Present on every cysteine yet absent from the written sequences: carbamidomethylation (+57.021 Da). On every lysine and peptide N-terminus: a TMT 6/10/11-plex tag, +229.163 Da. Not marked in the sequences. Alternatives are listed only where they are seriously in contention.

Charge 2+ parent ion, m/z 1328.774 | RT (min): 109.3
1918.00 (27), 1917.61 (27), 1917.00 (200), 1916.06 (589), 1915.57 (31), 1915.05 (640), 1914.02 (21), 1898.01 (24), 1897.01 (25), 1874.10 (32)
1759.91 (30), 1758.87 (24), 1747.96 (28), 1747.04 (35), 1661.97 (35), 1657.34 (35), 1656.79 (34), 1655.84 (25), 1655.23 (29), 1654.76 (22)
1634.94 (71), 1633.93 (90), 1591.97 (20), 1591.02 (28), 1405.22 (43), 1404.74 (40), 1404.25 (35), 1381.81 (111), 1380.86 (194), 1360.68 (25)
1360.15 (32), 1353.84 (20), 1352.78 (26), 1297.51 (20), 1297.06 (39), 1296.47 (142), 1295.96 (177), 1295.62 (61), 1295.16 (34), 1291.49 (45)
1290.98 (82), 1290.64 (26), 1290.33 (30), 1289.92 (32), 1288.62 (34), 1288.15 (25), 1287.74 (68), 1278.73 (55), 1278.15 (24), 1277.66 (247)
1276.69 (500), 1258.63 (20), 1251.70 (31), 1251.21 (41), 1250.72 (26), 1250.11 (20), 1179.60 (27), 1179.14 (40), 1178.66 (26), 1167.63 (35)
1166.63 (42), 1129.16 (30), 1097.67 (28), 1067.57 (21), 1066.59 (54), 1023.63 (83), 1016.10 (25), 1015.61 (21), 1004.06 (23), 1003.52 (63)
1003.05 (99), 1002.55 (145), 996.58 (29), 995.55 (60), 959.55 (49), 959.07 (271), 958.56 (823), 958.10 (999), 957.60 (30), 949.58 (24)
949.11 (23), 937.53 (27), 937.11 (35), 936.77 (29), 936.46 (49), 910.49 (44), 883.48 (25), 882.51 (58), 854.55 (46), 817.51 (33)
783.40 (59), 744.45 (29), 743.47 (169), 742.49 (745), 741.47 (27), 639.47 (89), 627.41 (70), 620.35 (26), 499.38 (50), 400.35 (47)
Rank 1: AVVQDPALKPLALVYGEATSR
How sure: secure
Modified residues: only the fixed ones
Elemental formula: C115[13C]8H204N28[15N]2O34
Explained intensity: 51%
Backbone bonds with an ion: 13 of 20
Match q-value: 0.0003
Protein: Carbonic anhydrase 2 (CA2, P00921)
Position in protein: 37-57
Neutral mass: 2655.533 Da
Interpreted peaks: {"400.35": "b2", "499.38": "b3", "620.35": "y6", "627.41": "b4", "742.49": "b5", "743.47": "b5 M+1", "783.40": "y7", "817.51": "y13++", "910.49": "b7", "958.10": "y16++", "995.55": "y9", "996.58": "y9 M+1", "1015.61": "y17++", "1023.63": "b8", "1066.59": "y10", "1067.57": "y10 M+1", "1129.16": "y19++", "1178.66": "y20++", "1179.60": "y11", "1258.63": "y12-H2O", "1276.69": "y12", "1277.66": "y12 M+1", "1352.78": "a9", "1380.86": "b9", "1381.81": "b9 M+1", "1591.02": "b11", "1591.97": "b11 M+1", "1633.93": "y13", "1634.94": "y13 M+1", "1661.97": "b12", "1747.04": "y14", "1747.96": "y14 M+1", "1874.10": "b14", "1915.05": "y16"}

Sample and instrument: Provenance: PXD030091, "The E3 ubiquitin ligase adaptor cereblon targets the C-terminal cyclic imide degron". The study's record names Homo sapiens and Bos taurus. S-trap cleanup and on-trap trypsin digestion (47 °C, 1 h); TMT isobaric labelling quenched with Tris; high-pH reversed-phase fractionation quenched with formic acid; LC-MS/MS on Orbitrap Fusion Lumos. The sample: material: eye lens; extract: tryptic peptides, high-pH reversed-phase fraction; fraction: 4. Enzyme: trypsin. Spectra were recorded on Orbitrap Fusion Lumos using CID fragmentation. Fragment masses are of low resolution, good to about 0.5 m/z.